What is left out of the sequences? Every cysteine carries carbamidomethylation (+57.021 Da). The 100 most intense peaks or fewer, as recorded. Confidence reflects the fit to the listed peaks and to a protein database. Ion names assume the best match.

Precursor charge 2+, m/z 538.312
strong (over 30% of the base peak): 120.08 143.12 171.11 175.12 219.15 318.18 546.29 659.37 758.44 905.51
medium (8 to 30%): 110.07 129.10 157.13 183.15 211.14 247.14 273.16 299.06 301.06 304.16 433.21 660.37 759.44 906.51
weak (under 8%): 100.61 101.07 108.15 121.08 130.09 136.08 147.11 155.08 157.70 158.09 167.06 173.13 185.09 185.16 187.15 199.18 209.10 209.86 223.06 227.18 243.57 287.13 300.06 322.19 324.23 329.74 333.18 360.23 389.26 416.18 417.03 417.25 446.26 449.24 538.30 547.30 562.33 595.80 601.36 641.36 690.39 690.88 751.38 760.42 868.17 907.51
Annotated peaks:
  120.08 immonium F
  659.37 y_5
  143.12 a_2
  905.51 y_7
  758.44 y_6
  219.15 internal VF-CO
  546.29 y_4
  175.12 y_1
  171.11 b_2
  318.18 b_3
  247.14 internal VF
  304.16 y_2
  433.21 y_3
  906.51 y_7 13C
  759.44 y_6 13C
  360.23 internal FVL
  227.18 internal LL
  417.25 b_4
  416.18 y_3-NH3
  547.30 y_4 13C
  287.13 y_2-NH3
  641.36 y_5-H2O
  199.18 internal LL-CO
  907.51 y_7 13C2
  389.26 a_4
  158.09 y_1-NH3
  121.08 immonium F 13C
Likeliest peptide: AVFVLLEER (confident)
Mods: none; Molecular formula: C50H82N12O14; Theoretical neutral mass: 1074.6073 Da; Backbone bonds with an ion: 7 of 8; From protein: Transcription factor E3 (TFE3, P19532); Protein positions: 21-29; Species: Homo sapiens; Precursor neutral mass: 1074.609 Da; Stretches of unproven order: A1-V2

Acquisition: The biological source of the sample is Homo sapiens. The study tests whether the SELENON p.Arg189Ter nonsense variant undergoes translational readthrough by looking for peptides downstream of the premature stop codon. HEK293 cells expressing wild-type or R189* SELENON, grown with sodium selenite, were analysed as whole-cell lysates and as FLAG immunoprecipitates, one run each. The sample: strain: HEK293; material: cultured cells; genotype: expressing SELENON R189* nonsense variant (FLAG-tagged); treatment: sodium selenite; dose: 1 µM; extract: whole-cell lysate, gel-separated. Digested with trypsin. The instrument in this experiment was Q Exactive; ions were fragmented by HCD.